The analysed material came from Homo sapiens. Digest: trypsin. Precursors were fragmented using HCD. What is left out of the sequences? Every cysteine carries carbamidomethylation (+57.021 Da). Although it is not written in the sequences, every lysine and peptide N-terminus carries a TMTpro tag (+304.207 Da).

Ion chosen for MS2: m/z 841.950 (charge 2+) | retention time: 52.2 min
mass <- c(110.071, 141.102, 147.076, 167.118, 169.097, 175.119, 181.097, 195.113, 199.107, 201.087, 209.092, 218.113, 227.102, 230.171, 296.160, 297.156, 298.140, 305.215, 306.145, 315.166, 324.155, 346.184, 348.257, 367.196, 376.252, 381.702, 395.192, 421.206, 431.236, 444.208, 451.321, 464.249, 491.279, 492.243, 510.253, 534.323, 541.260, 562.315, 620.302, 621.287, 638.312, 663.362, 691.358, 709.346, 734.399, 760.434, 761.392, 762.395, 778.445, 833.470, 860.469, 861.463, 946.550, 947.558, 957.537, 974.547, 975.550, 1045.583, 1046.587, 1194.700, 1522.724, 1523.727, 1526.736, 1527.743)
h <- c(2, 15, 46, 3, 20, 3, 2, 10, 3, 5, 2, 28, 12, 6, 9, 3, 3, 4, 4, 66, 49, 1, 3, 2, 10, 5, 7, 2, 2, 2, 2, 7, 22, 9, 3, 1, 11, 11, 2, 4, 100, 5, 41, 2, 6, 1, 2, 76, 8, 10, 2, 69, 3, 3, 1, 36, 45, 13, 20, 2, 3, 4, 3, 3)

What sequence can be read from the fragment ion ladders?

The precursor ion at m/z 841.950 carries charge 2+, so its neutral mass is 1681.885 Da.

We read the y series from the C-terminus, starting from water plus a proton (19.018):
y1 147.076: +128.058 = Q
y2 218.113: +71.037 = A
y3 315.166: +97.053 = P
y4 444.208: +129.042 = E
y5 541.260: +97.052 = P
y6 638.312: +97.052 = P
y7 709.346: +71.034 = A
The whole peptide (MH+) lies 973.55 above the last y ion, matching an unread stretch

From a start of one proton (1.007), the b ions read from the N-terminal end:
b1 376.252: +375.245 = A with the terminal +304.21
b2 491.279: +115.027 = D
b3 562.315: +71.036 = A
b4 691.358: +129.043 = E
b5 762.395: +71.037 = A
b6 861.463: +99.068 = V
b7 974.547: +113.084 = L/I
b8 1045.583: +71.036 = A

The matched peptide reads ADAEAVLAPPEPAQ and has a calculated mass of 1681.885 Da. Note that the steps do not separate L from I.

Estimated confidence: 99%
Interpreted peaks:
147.076	y1
218.113	y2
315.166	y3
444.208	y4
541.260	y5
638.312	y6
709.346	y7
376.252	b1
491.279	b2
562.315	b3
691.358	b4
762.395	b5
861.463	b6
974.547	b7
1045.583	b8
201.087	y2-NH3
297.156	y3-H2O
298.140	y3-NH3
620.302	y6-H2O
621.287	y6-NH3
348.257	a1
534.323	a3
663.362	a4
734.399	a5
833.470	a6
946.550	a7
141.102	int AP-CO
167.118	int PP-CO
169.097	int AP
195.113	int PP
199.107	int PE-CO
209.092	int PE-H2O
227.102	int PE
306.145	int PPE-H2O
324.155	int PPE
395.192	int APPE
421.206	int PPEP
492.243	int PPEPA
305.215	whole tag
947.558	a7 M+1
975.550	b7 M+1